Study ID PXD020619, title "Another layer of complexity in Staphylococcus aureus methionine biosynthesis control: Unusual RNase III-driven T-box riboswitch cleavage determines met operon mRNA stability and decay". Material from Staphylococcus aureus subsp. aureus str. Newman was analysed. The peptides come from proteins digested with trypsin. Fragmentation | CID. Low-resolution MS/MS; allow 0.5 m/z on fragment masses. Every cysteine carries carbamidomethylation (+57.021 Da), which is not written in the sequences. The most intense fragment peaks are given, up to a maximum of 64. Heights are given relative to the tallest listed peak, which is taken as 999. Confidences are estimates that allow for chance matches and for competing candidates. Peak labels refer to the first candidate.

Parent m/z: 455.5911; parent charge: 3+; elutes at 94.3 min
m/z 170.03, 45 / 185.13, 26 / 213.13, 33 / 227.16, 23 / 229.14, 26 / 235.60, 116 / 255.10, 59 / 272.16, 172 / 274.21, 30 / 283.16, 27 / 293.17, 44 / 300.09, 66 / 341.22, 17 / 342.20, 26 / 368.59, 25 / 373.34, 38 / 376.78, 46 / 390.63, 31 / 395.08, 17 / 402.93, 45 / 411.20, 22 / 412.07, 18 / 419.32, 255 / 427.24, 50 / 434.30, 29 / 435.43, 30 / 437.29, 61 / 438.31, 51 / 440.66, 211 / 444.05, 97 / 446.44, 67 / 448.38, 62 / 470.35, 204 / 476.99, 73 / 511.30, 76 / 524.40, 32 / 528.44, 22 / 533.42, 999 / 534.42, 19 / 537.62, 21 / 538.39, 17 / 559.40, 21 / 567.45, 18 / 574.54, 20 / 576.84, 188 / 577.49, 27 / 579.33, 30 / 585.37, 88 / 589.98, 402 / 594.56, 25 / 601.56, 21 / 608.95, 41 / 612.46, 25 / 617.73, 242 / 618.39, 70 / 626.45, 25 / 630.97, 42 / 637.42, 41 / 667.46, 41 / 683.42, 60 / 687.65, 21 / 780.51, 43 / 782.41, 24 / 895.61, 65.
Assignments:
| m/z | ion |
|---|---|
| 272.16 | a2 |
| 300.09 | b2 |
| 419.32 | y7++ |
| 533.42 | y9++ |
| 559.40 | b9++ |
| 589.98 | y10++ |
| 637.42 | y5 |
Call: WIIDTVNKFTK
Probability: 0.99
Alternatives: none close
Elemental formula: C65H101N15O17 | Monoisotopic mass: 1363.7500 Da | Precursor mass error: +1.1 ppm | Explained intensity: 40% | Cleavages seen: 5 of 10 | Observed mass: 1363.751 Da